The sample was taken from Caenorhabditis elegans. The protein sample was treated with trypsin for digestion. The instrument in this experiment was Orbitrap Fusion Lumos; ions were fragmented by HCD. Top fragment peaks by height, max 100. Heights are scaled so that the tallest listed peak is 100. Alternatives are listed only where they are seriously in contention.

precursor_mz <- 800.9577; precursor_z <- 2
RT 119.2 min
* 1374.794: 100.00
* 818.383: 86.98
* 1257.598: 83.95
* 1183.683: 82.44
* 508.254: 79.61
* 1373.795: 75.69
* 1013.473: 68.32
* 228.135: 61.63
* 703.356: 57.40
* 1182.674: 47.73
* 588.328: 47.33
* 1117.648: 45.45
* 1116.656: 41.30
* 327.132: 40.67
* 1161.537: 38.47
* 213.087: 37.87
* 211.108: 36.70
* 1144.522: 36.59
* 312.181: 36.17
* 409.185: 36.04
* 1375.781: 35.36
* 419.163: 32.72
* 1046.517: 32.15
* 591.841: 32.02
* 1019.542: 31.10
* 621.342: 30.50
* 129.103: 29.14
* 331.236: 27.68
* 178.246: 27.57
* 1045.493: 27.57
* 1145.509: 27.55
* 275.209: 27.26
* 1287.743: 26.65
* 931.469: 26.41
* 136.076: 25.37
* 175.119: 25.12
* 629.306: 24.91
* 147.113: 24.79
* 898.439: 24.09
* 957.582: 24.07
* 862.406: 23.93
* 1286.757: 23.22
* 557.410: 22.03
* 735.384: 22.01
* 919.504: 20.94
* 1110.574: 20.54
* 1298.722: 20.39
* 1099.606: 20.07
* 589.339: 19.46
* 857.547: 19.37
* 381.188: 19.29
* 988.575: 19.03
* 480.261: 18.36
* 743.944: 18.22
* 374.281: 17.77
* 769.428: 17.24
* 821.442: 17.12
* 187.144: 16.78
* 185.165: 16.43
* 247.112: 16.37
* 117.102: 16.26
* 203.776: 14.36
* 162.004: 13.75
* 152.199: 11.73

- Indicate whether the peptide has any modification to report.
  None.

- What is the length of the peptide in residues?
  14 residues in total.

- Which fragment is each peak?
  y1-H2O 129.103
y1 147.113
b2-NH3 211.108
b2 228.135
y2 275.209
y3 374.281
y7 857.547
y8 988.575
y9-NH3 1099.606
y9 1116.656
y11 1286.757
y12 1373.795
y12 isotope 1374.794

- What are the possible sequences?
  VQSGIQMLQEIVKK (99%)